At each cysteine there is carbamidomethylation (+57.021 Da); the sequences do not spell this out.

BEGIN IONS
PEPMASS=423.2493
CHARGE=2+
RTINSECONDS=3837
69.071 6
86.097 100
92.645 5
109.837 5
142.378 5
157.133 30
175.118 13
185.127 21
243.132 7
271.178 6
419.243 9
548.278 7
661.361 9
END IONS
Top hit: IALEMLR
Posterior probability: 99%
Molecular formula: C37H68N10O10S
Mass error: -0.0 ppm
Explained intensity: 91%
Source protein: DNA gyrase subunit A (gyrA, P72524)
Protein positions: 128-134
Taxon: Streptococcus pneumoniae
Observed mass: 844.484 Da
Explained peaks: 175.118 (y1), 419.243 (y3), 548.278 (y4), 661.361 (y5), 185.127 (b2), 271.178 (y2-NH3), 157.133 (a2), 243.132 (int(LE)), 86.097 (immonium L/I)

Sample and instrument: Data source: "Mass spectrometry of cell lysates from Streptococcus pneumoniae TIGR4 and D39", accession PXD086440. The study covers Streptococcus pneumoniae TIGR4 and Streptococcus pneumoniae D39. Enzymatic digestion was performed using trypsin. Data were collected on Q Exactive HF.